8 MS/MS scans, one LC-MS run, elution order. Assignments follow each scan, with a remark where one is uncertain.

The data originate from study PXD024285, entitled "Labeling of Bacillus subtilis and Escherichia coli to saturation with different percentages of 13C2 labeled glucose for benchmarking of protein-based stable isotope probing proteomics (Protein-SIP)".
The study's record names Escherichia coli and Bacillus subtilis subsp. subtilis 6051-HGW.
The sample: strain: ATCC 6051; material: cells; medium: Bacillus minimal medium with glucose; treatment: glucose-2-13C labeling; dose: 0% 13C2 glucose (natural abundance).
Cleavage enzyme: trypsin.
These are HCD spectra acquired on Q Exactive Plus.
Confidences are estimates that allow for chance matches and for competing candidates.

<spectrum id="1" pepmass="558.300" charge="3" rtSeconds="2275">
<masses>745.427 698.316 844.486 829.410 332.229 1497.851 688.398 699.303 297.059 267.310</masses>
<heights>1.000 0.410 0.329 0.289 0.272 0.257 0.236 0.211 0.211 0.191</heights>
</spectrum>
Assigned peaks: [(332.229, "y2 +K(+57.02)K"), (745.427, "y6"), (844.486, "y7 +V"), (829.410, "b8"), (698.316, "b7-H2O"), (699.303, "b7-NH3")]
Candidates, best first:
- EAGKTNDLVADQVK(+57.02)K | 0.35

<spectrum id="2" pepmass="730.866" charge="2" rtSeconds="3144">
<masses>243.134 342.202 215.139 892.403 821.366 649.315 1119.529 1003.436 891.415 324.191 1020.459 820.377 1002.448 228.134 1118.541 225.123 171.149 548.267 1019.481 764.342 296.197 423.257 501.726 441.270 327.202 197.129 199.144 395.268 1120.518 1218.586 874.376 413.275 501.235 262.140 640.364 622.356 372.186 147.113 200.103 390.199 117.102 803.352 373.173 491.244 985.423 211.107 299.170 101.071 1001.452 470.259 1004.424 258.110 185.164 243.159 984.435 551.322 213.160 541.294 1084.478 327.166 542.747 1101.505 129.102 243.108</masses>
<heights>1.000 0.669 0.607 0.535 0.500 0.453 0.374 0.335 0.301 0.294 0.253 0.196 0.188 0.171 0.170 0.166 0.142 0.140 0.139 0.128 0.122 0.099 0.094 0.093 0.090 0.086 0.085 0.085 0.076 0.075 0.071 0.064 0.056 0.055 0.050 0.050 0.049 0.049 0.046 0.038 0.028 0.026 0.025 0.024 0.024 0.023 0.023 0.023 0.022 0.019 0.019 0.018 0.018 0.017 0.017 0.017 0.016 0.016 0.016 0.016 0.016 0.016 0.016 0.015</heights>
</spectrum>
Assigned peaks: [(147.113, "y1 +K"), (262.140, "y2 +D"), (390.199, "y3 +Q"), (491.244, "y4 +T"), (548.267, "y5 +G"), (649.315, "y6 +T"), (764.342, "y7 +N(+0.98)"), (821.366, "y8 +G"), (892.403, "y9 +A"), (1020.459, "y10 +Q"), (1119.529, "y11 +V"), (1218.586, "y12 +V"), (243.134, "b2 +EL"), (342.202, "b3 +V"), (441.270, "b4 +V"), (640.364, "b6 +QA"), (129.102, "y1-H2O"), (372.186, "y3-H2O"), (373.173, "y3-NH3"), (803.352, "y8-H2O"), (1002.448, "y10-H2O"), (1003.436, "y10-NH3"), (501.726, "y10-H2O^2+"), (225.123, "b2-H2O"), (324.191, "b3-H2O"), (423.257, "b4-H2O"), (551.322, "b5-H2O"), (622.356, "b6-H2O"), (215.139, "a2"), (413.275, "a4"), (171.149, "int. VV-CO"), (185.164, "int. LV-CO"), (199.144, "int. VV"), (200.103, "int. QA"), (213.160, "int. LV"), (228.134, "int. VQ"), (299.170, "int. VQA"), (327.202, "int. VVQ"), (101.071, "imm(Q)")]
Candidates, best first:
- ELVVQAGN(+0.98)TGTQDK | 0.99
Chemical formula: C60H101N17O25
Protein match: Flagellin (hag, P02968)
Protein positions: 92-105

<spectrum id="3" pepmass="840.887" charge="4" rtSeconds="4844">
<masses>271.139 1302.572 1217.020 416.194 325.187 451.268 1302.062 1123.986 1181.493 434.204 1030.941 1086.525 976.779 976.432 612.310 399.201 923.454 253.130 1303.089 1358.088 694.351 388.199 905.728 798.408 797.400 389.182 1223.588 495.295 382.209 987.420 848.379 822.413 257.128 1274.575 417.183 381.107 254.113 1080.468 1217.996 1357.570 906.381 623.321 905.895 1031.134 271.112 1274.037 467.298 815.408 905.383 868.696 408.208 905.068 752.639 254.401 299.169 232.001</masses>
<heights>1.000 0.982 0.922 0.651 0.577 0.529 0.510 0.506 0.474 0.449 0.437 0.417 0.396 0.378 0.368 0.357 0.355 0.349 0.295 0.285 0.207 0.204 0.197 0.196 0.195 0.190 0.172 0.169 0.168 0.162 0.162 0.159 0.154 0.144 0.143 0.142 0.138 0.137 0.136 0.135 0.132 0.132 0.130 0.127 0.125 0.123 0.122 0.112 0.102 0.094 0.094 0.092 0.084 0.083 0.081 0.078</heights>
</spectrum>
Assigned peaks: [(451.268, "y3 +LYR"), (623.321, "y5 +GD"), (694.351, "y6 +A"), (822.413, "y7 +Q"), (923.454, "y8 +T"), (1086.525, "y9 +Y"), (1223.588, "y10 +H"), (848.379, "y13^2+ +H(+57.02)YD"), (905.895, "y14^2+ +D"), (987.420, "y15^2+ +Y"), (1030.941, "y16^2+ +S"), (1080.468, "y17^2+ +V"), (1123.986, "y18^2+ +S"), (1181.493, "y19^2+ +D"), (1217.020, "y20^2+ +A"), (1302.062, "y22^2+ +GI"), (976.432, "y25^3+ +PVQ"), (271.139, "b3 +QAA"), (434.204, "b4 +Y"), (815.408, "b8"), (1357.570, "y23-NH3^2+"), (253.130, "b3-H2O"), (254.113, "b3-NH3"), (416.194, "b4-H2O"), (417.183, "b4-NH3"), (612.310, "b6-H2O"), (797.400, "b8-H2O"), (299.169, "int. QGI"), (325.187, "int. PVQ"), (382.209, "int. PVQG"), (495.295, "int. PVQGI"), (798.408, "b8-H2O 13C"), (1302.572, "y22^2+ 13C")]
Candidates, best first:
- QAAYPVQGIADSVSYDH(+57.02)YDHYTQAGDLYR | 0.55
- QAAYPVQGIADSVSYDHYDH(+57.02)YTQAGDLYR | 0.10
The fragments leave the site open.

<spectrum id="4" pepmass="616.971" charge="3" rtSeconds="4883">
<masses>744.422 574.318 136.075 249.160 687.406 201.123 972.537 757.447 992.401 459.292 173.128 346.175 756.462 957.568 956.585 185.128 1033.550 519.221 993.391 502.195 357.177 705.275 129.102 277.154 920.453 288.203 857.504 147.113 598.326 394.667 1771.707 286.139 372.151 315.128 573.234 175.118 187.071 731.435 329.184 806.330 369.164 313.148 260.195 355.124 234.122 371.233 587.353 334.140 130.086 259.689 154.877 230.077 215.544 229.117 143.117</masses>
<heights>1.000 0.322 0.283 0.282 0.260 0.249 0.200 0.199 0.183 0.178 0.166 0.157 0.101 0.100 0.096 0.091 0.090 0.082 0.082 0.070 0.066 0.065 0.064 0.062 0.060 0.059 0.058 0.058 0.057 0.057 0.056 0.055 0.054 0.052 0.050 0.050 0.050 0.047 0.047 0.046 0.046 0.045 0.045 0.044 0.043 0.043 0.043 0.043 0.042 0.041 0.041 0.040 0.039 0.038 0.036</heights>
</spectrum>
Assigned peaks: [(147.113, "y1 +K"), (260.195, "y2 +L"), (459.292, "y4 +AQ"), (574.318, "y5 +D"), (687.406, "y6 +L"), (744.422, "y7 +G"), (857.504, "y8 +I"), (972.537, "y9 +D"), (334.140, "b3 +FAD"), (519.221, "b5 +NA"), (705.275, "b7 +AD"), (806.330, "b8 +T"), (992.401, "b10 +AD"), (129.102, "y1-H2O"), (130.086, "y1-NH3"), (371.233, "y3-NH3"), (502.195, "b5-NH3"), (573.234, "b6-NH3"), (187.071, "int. AD"), (201.123, "int. DI-CO"), (229.117, "int. DI"), (230.077, "int. DN"), (286.139, "int. DIG"), (315.128, "int. DAQ"), (357.177, "int. ADIG"), (372.151, "int. ADNA")]
Candidates, best first:
- FADNAADTADIGLDAQLK | 0.75

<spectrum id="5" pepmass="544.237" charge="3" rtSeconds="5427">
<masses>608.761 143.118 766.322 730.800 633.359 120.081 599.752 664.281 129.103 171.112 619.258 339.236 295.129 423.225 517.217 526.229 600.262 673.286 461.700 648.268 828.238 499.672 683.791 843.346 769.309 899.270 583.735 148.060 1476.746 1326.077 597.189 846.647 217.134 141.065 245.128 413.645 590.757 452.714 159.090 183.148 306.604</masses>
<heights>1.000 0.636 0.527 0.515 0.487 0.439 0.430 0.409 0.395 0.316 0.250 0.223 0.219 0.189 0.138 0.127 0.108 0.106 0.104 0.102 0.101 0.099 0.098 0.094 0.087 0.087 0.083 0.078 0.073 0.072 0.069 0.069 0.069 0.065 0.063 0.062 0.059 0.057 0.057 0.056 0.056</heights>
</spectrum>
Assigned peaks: [(148.060, "y1 +E"), (295.129, "y2 +F"), (423.225, "y3 +K"), (633.359, "y5 +PL"), (843.346, "y7 +GD(+37.95)"), (608.761, "y10^2+ +PFE"), (673.286, "y11^2+ +E"), (730.800, "y12^2+ +D"), (766.322, "y13^2+ +A"), (171.112, "b2 +VA"), (769.309, "y6-NH3"), (599.752, "y10-H2O^2+"), (664.281, "y11-H2O^2+"), (143.118, "a2"), (217.134, "int. PF-CO"), (245.128, "int. PF"), (339.236, "int. PLK"), (120.081, "imm(F)")]
Candidates, best first:
- VADEPFEGDPLKFE + a calcium ion in place of two protons (+37.947 Da) (site open) | 0.90
Protein match: Ferredoxin (fer, P50727)
Protein positions: 69-82

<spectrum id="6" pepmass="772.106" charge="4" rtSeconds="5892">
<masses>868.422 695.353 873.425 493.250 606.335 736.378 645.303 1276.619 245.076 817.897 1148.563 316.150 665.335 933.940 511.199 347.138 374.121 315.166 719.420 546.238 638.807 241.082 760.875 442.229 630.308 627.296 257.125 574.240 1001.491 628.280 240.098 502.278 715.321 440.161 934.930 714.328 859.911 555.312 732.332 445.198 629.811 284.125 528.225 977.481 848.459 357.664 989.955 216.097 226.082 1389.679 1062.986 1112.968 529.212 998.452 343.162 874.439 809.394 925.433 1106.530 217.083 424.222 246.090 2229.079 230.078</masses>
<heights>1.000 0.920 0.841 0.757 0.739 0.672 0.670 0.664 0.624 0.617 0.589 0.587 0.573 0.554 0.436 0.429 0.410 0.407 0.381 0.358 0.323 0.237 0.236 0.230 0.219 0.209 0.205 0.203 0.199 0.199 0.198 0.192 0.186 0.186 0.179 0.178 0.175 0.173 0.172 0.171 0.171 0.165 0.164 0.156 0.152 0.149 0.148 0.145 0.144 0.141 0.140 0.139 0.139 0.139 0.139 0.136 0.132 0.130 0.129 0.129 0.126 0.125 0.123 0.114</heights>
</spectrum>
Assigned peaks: [(502.278, "y5"), (665.335, "y6 +Y"), (736.378, "y7 +A"), (873.425, "y8 +H"), (1001.491, "y9 +Q"), (1148.563, "y10 +F"), (1276.619, "y11 +Q"), (638.807, "y11^2+"), (695.353, "y12^2+ +I"), (760.875, "y13^2+ +M"), (817.897, "y14^2+ +N"), (868.422, "y15^2+ +T"), (933.940, "y16^2+ +M"), (998.452, "y17^2+ +E"), (1062.986, "y18^2+ +E"), (257.125, "b2 +QQ"), (546.238, "b5 +MSA"), (645.303, "b6 +V"), (732.332, "b7 +S"), (630.308, "y11-NH3^2+"), (809.394, "y14-NH3^2+"), (859.911, "y15-NH3^2+"), (925.433, "y16-NH3^2+"), (989.955, "y17-NH3^2+"), (240.098, "b2-NH3"), (528.225, "b5-H2O"), (529.212, "b5-NH3"), (627.296, "b6-H2O"), (628.280, "b6-NH3"), (714.328, "b7-H2O"), (216.097, "int. TN"), (217.083, "int. DE-CO"), (245.076, "int. DE"), (246.090, "int. NM"), (316.150, "int. SLD"), (347.138, "int. QMS"), (374.121, "int. DEE")]
Candidates, best first:
- QQMSAVSLDEEMTNMIQFQHAYNAAAR at M+1 | 0.99
Chemical formula: C129H202N38O44S3
Protein match: Flagellar hook-associated protein 1 (flgK, P39810)
Protein positions: 460-486

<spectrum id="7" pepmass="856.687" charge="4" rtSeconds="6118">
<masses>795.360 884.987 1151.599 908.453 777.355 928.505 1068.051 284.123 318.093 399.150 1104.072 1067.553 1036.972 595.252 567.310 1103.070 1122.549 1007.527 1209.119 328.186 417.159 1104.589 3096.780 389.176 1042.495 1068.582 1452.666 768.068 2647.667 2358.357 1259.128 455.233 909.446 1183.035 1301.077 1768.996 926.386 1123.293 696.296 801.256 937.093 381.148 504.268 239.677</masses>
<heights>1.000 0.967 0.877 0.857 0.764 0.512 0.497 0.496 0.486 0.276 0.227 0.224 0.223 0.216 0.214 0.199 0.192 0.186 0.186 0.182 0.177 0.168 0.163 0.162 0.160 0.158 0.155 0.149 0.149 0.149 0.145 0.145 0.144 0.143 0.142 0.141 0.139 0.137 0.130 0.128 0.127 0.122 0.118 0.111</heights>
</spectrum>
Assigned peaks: [(1104.589, "y10"), (1768.996, "y16"), (884.987, "y16^2+"), (928.505, "y17^2+ +S"), (1067.553, "y19^2+ +DY"), (1103.070, "y20^2+ +A"), (1151.599, "y21^2+ +P"), (768.068, "y21^3+"), (1209.119, "y22^2+ +D"), (381.148, "b3 +N(+0.98)HQ"), (595.252, "b5 +DV"), (696.296, "b6 +T"), (795.360, "b7 +V"), (908.453, "b8 +I"), (1007.527, "b9 +V"), (504.268, "b9^2+"), (1122.549, "b10 +D"), (777.355, "b7-H2O"), (389.176, "b7-H2O^2+"), (284.123, "int. DPA"), (328.186, "int. IVD"), (399.150, "int. DPAD"), (1068.051, "y19^2+ 13C")]
Candidates, best first:
- N(+0.98)HQDVTVIVDPADYSPVLNQIKEEGSVSLQK | 0.80

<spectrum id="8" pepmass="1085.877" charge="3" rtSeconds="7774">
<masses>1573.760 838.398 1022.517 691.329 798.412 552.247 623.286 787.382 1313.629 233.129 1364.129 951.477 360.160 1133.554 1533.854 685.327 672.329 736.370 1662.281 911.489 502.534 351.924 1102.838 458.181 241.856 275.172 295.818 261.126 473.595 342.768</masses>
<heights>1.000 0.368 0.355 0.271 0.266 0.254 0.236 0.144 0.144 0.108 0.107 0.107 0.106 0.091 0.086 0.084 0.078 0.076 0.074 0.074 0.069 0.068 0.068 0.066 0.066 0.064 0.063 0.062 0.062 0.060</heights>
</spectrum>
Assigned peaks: [(275.172, "y2 +QK"), (691.329, "y6"), (838.398, "y7 +F"), (951.477, "y8 +I"), (1022.517, "y9 +A"), (1313.629, "y11 +YQ"), (1573.760, "y13 +PY"), (787.382, "y13^2+"), (360.160, "b3 +MLD"), (685.327, "b6 +PLD"), (798.412, "b7 +I"), (911.489, "b8 +L"), (1133.554, "y10-NH3"), (233.129, "int. PY-CO"), (261.126, "int. PY"), (552.247, "int. PYYQ"), (623.286, "int. PYYQA"), (736.370, "int. PYYQAI")]
Candidates, best first:
- MLDPLDILTNIDDVLPYYQAIFSAEEQK at M+1 | 0.90
Chemical formula: C148H228N32O48S
Protein match: Uncharacterized EAL-domain containing protein YkuI (ykuI, O35014)
Protein positions: 1-28